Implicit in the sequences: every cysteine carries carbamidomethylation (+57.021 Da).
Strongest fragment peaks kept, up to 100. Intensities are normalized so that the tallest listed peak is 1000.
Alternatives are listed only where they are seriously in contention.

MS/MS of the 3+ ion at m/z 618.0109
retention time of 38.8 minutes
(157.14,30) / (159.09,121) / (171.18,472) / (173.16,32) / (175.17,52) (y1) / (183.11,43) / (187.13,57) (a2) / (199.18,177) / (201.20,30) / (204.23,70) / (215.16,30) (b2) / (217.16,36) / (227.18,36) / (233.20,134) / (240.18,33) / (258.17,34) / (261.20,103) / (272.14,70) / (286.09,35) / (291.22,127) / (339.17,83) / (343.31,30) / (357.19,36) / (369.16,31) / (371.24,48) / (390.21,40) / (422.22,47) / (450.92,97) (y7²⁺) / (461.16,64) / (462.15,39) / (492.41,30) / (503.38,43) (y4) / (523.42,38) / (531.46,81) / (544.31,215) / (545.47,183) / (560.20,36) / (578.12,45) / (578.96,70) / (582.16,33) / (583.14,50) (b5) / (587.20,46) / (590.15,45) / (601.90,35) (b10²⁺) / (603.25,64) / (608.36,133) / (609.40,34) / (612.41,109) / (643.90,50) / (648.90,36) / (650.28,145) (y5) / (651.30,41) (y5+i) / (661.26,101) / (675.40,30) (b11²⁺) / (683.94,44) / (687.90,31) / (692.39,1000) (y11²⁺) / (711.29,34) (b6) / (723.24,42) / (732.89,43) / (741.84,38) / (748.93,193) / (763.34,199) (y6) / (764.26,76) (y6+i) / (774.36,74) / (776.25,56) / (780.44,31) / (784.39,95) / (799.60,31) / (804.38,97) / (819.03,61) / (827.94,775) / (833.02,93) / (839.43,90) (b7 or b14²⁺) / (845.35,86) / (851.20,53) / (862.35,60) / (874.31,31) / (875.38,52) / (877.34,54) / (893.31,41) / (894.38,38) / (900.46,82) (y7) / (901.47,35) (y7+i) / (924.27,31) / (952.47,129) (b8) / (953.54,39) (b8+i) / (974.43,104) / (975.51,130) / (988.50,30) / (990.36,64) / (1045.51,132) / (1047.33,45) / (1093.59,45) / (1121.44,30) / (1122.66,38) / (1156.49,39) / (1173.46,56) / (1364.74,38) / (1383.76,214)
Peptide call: TLRPDQQLHIFNTLR
Estimated probability: 99%
Other contenders: nothing close
Modifications: none; Theoretical neutral mass: 1851.0115 Da; Bonds covered: 9 of 14; Termini: one end was not made by the enzyme; Residues the ladder does not order: T1-L2, R3-P4, Q7-L8, N12-L14

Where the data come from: Species listed for the study: Homo sapiens and Human coronavirus OC43. Sample conditions: strain: HEK293; material: cells. The enzyme used for digestion was trypsin. The mass spectrometer used was Orbitrap Fusion Lumos, with HCD as the fragmentation method. Fragment tolerance: 0.5 m/z.